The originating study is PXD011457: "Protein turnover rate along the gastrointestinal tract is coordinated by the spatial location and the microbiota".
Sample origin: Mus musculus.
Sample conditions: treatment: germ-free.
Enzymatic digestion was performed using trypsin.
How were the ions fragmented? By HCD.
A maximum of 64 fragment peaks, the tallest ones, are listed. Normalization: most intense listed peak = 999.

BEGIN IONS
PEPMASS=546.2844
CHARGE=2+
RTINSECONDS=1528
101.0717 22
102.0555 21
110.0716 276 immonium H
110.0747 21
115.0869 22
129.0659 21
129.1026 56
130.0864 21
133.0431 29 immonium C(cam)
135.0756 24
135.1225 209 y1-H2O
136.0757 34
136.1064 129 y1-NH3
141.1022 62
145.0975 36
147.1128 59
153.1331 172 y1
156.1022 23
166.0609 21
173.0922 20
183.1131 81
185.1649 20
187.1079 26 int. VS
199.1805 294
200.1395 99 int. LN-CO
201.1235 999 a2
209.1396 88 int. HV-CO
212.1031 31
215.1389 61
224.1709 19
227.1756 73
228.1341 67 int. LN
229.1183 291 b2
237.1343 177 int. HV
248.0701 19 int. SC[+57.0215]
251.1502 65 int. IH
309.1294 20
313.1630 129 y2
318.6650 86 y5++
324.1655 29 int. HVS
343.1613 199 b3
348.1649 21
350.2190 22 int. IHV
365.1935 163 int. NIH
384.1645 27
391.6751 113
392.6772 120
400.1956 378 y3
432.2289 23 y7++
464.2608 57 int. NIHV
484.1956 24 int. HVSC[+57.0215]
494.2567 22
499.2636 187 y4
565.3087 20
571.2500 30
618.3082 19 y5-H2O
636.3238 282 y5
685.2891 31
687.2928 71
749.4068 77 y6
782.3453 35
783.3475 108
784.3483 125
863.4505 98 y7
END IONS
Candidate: DLNIHVSC[+57.0215]K[+6.0201] - 0.99
PTMs: carbamidomethylation on C8 and a heavy SILAC label on K9
Chemical formula: C39[13C]6H76N14O15S
Theoretical neutral mass: 1090.5537 Da
Intensity explained: 71%
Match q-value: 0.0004
From protein: Scavenger receptor cysteine-rich domain-containing protein DMBT1 (Dmbt1, Q60997)
Protein positions: 1836-1844
Protein's organism: Mus musculus
Order not fixed by the main ion series: D1-L2